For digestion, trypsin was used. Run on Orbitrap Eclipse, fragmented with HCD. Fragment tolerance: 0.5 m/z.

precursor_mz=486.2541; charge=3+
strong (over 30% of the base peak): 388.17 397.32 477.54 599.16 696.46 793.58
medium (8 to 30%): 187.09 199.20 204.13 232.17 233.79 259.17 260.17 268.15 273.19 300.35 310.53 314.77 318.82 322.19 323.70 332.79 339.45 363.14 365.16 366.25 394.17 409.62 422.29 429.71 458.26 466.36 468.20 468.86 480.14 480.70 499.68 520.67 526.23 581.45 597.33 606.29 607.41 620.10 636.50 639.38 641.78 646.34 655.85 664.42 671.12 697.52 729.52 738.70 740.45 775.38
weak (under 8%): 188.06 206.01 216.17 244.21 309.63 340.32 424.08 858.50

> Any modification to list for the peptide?
No, none.

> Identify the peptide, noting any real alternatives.
RAHTPTPGIYMGR (99%)

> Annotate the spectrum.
[(232.17, "y2"), (233.79, "b4(2+)"), (332.79, "b6(2+)"), (363.14, "y3"), (397.32, "y7(2+)"), (466.36, "b4 or b9(2+)"), (526.23, "y4"), (639.38, "y5"), (664.42, "b6"), (696.46, "y6"), (697.52, "y6+i"), (793.58, "y7")]

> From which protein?
Transformer-2 protein homolog alpha (Tra2a, Q6PFR5), residues 197 to 209.